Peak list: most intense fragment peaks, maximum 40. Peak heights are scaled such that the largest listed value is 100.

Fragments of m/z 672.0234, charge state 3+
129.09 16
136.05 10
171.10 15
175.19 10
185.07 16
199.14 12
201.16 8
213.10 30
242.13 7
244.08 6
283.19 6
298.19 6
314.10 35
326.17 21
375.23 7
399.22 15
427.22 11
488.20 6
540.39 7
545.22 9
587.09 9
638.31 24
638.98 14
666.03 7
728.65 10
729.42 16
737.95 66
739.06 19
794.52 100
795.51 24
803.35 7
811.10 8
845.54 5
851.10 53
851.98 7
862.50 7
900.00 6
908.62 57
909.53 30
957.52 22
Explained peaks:
y1 +R	175.19
y6^2+	375.23
y7 +I	862.50
y8^2+ +L	488.20
y8^3+	326.17
y9^2+ +N	545.22
y10^2+ +W	638.31
y12^2+ +QA	737.95
y13^2+ +I	794.52
y14^2+ +I	851.10
y15^2+ +D	908.62
b2 +TP	199.14
b3 +D	314.10
b4 +I	427.22
b5 +I	540.39
y7-NH3	845.54
a2	171.10
a4	399.22
parent-H2O^3+	666.03
Best match: TPDIIQAWNLICEVSRR
Est. probability: 99%
Molecular formula: C88H144N26O26S
Calculated monoisotopic mass: 2013.0466 Da
Precursor mass error: +0.9 ppm
Backbone bonds with an ion: 10 of 16
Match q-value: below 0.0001

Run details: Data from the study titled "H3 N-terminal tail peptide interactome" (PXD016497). Sample: Xenopus laevis. Experimental condition: material: egg extract; extract: biotinylated H3.3 N-terminal tail peptide pull-down, streptavidin beads. Digestion was done with trypsin. The measurements used Orbitrap Fusion as the mass spectrometer and HCD for fragmentation. Fragment m/z values are accurate only to about 0.5.